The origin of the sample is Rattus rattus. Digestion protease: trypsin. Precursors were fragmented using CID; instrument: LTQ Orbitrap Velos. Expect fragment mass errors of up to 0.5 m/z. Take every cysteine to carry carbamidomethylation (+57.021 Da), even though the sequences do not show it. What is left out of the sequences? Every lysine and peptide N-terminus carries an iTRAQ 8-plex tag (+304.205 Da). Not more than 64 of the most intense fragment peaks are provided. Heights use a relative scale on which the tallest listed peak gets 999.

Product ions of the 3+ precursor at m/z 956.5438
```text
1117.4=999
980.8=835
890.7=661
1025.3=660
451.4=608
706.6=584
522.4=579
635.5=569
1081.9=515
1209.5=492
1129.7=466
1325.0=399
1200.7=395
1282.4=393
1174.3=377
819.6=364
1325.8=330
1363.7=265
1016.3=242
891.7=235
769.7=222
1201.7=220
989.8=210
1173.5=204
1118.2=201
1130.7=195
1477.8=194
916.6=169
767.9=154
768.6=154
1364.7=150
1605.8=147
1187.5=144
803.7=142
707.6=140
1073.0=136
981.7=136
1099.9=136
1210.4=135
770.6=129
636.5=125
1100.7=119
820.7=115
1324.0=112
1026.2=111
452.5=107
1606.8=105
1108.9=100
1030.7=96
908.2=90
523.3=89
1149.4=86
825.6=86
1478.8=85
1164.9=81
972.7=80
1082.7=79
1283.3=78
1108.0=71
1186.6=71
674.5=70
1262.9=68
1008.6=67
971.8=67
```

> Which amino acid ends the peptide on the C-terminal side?
Lysine, symbol K.

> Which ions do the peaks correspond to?
451.4 is y1; 452.5 is y1 13C; 522.4 is y2; 523.3 is y2 13C; 635.5 is y3; 636.5 is y3 13C; 674.5 is b3; 706.6 is y4; 707.6 is y4 13C; 767.9 is b11²⁺; 803.7 is b12²⁺; 819.6 is y5; 820.7 is y5 13C; 825.6 is y14-H2O²⁺; 890.7 is y6; 891.7 is y6 13C; 916.6 is b5; 971.8 is y7-H2O; 972.7 is y7-NH3; 980.8 is b16-H2O²⁺; 989.8 is y7 or b16²⁺; 1025.3 is b17²⁺; 1030.7 is b6; 1081.9 is b18²⁺; 1108.0 is b19-H2O²⁺; 1117.4 is b19²⁺; 1129.7 is b7; 1130.7 is b7 13C; 1164.9 is b20-H2O²⁺; 1200.7 is b8; 1201.7 is b8 13C; 1209.5 is b21²⁺; 1262.9 is y10; 1363.7 is b9; 1364.7 is b9 13C; 1477.8 is b10; 1478.8 is b10 13C; 1605.8 is b12; 1606.8 is b12 13C

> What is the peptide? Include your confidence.
QLQELNVAYNGAGDTVALALAK
Confidence: almost certain, 99%

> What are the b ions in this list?
b3, b5, b6, b7, b8, b9, b10, b11, b12, b17, b18, b19 and b21.

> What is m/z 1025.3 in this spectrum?
The peak at m/z 1025.3 comes from b17²⁺, that is, the first 17 residues (QLQELNVAYNGAGDTVA), charge 2+.

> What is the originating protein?
NLR family member X1 (Nlrx1, Q5FVQ8, Rattus norvegicus), residues 834 to 855.